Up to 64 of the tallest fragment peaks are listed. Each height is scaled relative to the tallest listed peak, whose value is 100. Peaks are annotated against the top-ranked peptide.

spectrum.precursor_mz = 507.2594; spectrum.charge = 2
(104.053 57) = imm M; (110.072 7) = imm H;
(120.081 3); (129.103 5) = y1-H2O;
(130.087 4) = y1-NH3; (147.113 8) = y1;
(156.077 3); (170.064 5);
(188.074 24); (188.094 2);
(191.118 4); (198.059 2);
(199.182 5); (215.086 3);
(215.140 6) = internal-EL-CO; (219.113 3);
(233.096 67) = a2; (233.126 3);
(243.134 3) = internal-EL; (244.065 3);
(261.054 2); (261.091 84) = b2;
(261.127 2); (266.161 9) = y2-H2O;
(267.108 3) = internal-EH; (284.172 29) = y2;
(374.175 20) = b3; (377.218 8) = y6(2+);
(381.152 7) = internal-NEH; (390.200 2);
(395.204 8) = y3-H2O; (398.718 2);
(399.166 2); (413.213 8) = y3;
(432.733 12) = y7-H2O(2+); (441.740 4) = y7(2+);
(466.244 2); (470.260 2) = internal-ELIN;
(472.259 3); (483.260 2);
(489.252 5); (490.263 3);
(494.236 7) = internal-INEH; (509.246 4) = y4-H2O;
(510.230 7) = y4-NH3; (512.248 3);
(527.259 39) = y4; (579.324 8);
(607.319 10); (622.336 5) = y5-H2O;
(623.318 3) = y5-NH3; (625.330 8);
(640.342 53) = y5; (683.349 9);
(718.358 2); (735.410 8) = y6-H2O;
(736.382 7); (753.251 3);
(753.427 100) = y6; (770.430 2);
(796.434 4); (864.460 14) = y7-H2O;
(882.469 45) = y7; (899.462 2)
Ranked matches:
#1 MELINEHK - 99%
Molecular formula: C43H72N12O14S
Error: +3.0 ppm
Explained intensity: 81%
From protein: Rubrerythrin (MMP1136, Q6LY55)
Location: 1-8
Measured neutral mass: 1012.504 Da

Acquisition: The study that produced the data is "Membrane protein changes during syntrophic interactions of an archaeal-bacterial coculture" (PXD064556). Organisms in this study: Nitratidesulfovibrio vulgaris str. Hildenborough and Methanococcus maripaludis S2. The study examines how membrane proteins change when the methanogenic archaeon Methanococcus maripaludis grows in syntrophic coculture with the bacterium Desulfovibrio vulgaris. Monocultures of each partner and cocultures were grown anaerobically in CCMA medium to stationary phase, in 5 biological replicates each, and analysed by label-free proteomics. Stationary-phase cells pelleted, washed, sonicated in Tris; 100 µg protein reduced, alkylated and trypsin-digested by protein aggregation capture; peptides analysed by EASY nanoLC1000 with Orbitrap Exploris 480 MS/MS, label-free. The sample: treatment: monoculture; material: whole cells; medium: CCMA medium, anaerobic, 37 °C; time: stationary phase. Cleavage enzyme: trypsin. Instrument and fragmentation method: Orbitrap Exploris 480, HCD.